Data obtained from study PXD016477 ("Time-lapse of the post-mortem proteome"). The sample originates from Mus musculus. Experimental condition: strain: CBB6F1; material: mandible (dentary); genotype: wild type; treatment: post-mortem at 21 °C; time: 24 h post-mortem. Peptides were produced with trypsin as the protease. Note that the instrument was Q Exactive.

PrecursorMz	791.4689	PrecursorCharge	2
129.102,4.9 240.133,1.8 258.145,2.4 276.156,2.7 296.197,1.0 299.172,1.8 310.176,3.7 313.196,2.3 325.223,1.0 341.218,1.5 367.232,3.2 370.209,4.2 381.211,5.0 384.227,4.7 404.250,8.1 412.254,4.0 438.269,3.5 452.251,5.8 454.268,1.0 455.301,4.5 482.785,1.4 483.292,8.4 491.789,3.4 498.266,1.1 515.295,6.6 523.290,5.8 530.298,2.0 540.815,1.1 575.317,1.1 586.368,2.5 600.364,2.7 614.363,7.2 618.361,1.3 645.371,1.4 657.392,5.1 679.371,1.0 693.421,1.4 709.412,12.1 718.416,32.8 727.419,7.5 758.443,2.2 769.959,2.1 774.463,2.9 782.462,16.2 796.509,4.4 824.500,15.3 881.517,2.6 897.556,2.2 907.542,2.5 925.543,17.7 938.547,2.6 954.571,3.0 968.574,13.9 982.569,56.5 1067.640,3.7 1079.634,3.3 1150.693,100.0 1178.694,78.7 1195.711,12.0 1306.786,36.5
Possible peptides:
1) VGTTRVPLTGPVKEK: 0.99
Mods: none; Calculated monoisotopic mass: 1580.9250 Da; Error: -1.1 ppm; Explained intensity: 82%; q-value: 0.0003; From protein: Sarcoplasmic/endoplasmic reticulum calcium ATPase 1 (Atp2a1, Q8R429); Residues: 530-544; Measured neutral mass: 1580.923 Da; Stretches of unproven order: V1-T3, T4-R5, P7-L8
Interpreted peaks:
1150.693: a12
1178.694: b12
982.569: b10
1306.786: b13
718.416: b14²⁺
925.543: b9
782.462: precursor-H2O²⁺
824.500: b8
968.574: y9
709.412: b14-H2O²⁺
404.250: y3
614.363: b6
515.295: b5
657.392: y6
129.102: a2
796.509: a8
1067.640: y10
491.789: b10²⁺
1079.634: b11
954.571: a10
276.156: y2
600.364: y5
907.542: b9-H2O
586.368: a6
258.145: b3
758.443: y7
897.556: a9
240.133: b3-H2O
482.785: b10-H2O²⁺
498.266: b5-NH3
325.223: internal-PVK
454.268: b9-H2O²⁺